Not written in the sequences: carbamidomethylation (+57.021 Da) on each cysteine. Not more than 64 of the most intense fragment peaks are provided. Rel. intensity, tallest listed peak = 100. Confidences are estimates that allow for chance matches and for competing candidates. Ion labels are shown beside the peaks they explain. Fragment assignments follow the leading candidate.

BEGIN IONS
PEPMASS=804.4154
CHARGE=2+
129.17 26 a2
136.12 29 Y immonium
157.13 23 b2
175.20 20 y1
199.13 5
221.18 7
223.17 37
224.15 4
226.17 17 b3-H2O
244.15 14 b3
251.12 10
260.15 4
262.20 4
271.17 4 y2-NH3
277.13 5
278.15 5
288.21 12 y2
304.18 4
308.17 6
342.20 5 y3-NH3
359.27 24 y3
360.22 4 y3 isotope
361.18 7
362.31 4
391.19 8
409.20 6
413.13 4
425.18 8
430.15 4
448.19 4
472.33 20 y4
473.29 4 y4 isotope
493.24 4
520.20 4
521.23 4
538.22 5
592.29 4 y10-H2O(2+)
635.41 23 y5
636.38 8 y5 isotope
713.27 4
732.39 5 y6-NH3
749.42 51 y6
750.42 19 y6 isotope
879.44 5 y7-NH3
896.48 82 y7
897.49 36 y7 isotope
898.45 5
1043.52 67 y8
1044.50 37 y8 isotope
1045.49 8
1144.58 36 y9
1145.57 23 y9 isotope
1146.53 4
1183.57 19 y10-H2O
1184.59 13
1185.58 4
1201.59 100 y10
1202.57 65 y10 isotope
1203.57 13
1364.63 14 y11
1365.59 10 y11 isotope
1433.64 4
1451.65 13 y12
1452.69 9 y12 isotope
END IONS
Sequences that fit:
1) GVSYGTFFNYIALR, probability 99%
Modifications: none; Theoretical neutral mass: 1606.8144 Da; Precursor mass error: +1.2 ppm; Source protein: Photosystem antenna protein-like (Tery_2483, Q111Y3); Position in protein: 349-362; Stretches of unproven order: G1-V2

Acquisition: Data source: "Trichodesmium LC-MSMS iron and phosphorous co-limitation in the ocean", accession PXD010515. The sample derives from Trichodesmium erythraeum IMS101. Conditions of this sample: strain: IMS101. Proteins were subjected to digestion with trypsin. The spectra were recorded on Orbitrap Fusion. Fragment masses are of low resolution, good to about 0.5 m/z.